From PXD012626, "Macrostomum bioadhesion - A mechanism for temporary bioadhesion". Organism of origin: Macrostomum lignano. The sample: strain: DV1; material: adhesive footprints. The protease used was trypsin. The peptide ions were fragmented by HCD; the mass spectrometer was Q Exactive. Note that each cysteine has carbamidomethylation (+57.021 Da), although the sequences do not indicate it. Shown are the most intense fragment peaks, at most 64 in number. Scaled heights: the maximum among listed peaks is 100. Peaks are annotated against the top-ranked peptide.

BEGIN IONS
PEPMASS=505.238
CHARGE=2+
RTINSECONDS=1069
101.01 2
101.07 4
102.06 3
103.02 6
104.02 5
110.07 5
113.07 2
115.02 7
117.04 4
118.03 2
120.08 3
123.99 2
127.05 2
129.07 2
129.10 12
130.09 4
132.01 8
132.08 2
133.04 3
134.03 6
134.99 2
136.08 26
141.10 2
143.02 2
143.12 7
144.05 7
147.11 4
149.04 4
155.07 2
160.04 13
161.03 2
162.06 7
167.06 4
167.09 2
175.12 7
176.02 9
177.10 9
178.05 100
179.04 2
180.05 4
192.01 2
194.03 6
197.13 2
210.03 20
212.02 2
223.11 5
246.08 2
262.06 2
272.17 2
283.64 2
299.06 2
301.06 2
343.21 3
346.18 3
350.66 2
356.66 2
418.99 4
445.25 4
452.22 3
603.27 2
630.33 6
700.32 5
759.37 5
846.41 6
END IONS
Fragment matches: y1 +R at 175.12 | y3 +GN at 346.18 | y4 +V at 445.25 | y6 +GQ at 630.33 | y7 +E at 759.37 | y8 +S at 846.41 | a2 at 223.11 | Imm-Q at 101.07 | Imm-E at 102.06 | Imm-Y at 136.08
First choice: YSEGQVGNR
Confidence in the match: confident, 99%
Other candidates: none
Mods: none
Formula: C41H64N14O16
Share of listed intensity explained: 17%
Cleavages seen: 6 of 8
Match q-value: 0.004
Order not shown by the fragments: G4-Q5, G7-N8